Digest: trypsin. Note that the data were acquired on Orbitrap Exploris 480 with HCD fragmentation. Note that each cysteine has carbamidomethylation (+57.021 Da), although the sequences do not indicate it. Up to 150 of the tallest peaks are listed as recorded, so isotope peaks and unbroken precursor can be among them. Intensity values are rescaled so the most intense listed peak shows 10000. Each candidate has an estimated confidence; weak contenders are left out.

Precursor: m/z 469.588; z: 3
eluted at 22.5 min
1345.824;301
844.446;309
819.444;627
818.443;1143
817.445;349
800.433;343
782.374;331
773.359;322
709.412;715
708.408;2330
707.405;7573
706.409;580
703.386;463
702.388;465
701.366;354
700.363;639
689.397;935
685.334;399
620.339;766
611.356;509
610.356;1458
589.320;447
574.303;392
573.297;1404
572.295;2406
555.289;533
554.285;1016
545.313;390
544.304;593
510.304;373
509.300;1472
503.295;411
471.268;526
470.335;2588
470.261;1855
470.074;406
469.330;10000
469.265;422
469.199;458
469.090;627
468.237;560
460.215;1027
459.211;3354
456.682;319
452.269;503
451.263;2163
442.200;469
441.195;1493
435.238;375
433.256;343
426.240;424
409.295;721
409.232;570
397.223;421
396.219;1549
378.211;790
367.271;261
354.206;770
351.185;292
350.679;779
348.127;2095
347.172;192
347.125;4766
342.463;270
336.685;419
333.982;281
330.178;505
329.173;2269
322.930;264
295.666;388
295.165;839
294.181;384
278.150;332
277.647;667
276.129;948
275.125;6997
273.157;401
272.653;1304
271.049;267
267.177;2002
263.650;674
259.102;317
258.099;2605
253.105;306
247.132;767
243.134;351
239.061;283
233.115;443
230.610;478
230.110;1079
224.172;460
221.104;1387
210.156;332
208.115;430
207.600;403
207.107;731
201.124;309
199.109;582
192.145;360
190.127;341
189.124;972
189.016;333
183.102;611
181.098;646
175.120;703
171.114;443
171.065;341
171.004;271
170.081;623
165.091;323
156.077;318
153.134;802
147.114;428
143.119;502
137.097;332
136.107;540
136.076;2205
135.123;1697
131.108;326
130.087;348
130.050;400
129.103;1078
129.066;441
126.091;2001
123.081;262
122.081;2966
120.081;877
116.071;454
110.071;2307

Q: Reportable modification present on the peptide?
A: Yes, this peptide has a heavy SILAC label on K13.

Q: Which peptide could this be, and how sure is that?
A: HHPSIQPTLEGGK(+6.02) - very strong

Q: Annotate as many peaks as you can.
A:
  110.071 imm(H)
  135.123 y_1-H2O
  136.107 y_1-NH3
  153.134 y_1
  171.114 int PT-CO
  181.098 int PT-H2O
  192.145 y_2-H2O
  199.109 int PT
  201.124 int SI
  210.156 y_2
  221.104 b_4-H2O++
  230.110 b_4++
  230.610 b_4++ iso1
  243.134 int LE
  247.132 a_2
  267.177 y_3
  275.125 b_2
  276.129 b_2 iso1
  277.647 b_5-H2O++
  278.150 b_5-H2O++ iso1
  350.679 b_6++
  354.206 y_7++
  378.211 y_4-H2O
  396.219 y_4
  397.223 y_4 iso1
  409.232 y_8-H2O++
  435.238 int HPSI
  441.195 b_4-H2O
  442.200 b_4-H2O iso1
  459.211 b_4
  460.215 b_4 iso1
  509.300 y_5
  510.304 y_5 iso1
  544.304 a_5
  554.285 b_5-H2O
  555.289 b_5-H2O iso1
  572.295 b_5
  573.297 b_5 iso1
  574.303 b_5 iso2
  610.356 y_6
  611.356 y_6 iso1
  689.397 y_7-H2O
  700.363 b_6
  701.366 b_6 iso1
  707.405 y_7
  708.408 y_7 iso1
  709.412 y_7 iso2
  817.445 y_8-H2O
  818.443 y_8-NH3
  819.444 y_8-NH3 iso1

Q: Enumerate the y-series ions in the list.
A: y1, y2, y3, y4, y5, y6 and y7.